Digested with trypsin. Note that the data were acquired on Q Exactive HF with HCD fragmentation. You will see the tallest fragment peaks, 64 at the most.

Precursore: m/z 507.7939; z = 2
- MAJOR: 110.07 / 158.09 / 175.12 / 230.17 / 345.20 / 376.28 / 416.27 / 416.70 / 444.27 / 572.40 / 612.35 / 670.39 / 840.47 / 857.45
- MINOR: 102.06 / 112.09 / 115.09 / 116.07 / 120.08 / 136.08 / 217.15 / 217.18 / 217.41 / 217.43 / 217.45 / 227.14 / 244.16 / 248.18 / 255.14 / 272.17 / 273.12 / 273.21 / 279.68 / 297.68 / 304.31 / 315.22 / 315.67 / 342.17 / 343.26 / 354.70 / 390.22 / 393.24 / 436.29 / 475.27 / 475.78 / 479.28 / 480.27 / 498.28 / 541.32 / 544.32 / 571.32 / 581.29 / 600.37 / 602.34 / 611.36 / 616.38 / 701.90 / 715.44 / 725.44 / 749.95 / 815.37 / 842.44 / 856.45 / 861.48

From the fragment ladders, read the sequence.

The 2+ precursor ion, m/z 507.7939, has neutral mass 1013.573 Da.

y-ion series, C-terminus onward, starting at 19.018 (water plus a proton):
y1 175.12: +156.10 = R
y(n) 571.32: +396.20 = unidentified residues
y(n) 670.39: +99.07 = V
From the final y ion to the full peptide (MH+): 344.19 = D with the terminal +229.16

We read the b series from the N-terminus, starting from a proton (1.007):
b1 345.20: +344.19 = D with the terminal +229.16
b2 444.27: +99.07 = V
b3 541.32: +97.05 = P
b4 612.35: +71.03 = A
b5 725.44: +113.09 = L/I
b6 840.47: +115.03 = D
From the last b ion up to MH+ less water: 156.10 = R

The matched peptide reads [TMT6plex]-DVPALDR and has a calculated mass of 1013.571 Da. The steps do not tell L from I, so the letters chosen there are not shown by the ladders.

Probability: 98%
Peak labels: 175.12 -> y1+ | 571.32 -> y5+ | 670.39 -> y6+ | 345.20 -> b1+ | 444.27 -> b2+ | 541.32 -> b3+ | 612.35 -> b4+ | 725.44 -> b5+ | 840.47 -> b6+ | 158.09 -> y1-NH3+ | 273.12 -> y2-NH3+ | 416.27 -> a2+ | 112.09 -> imm(R-NH3) | 230.17 -> whole tag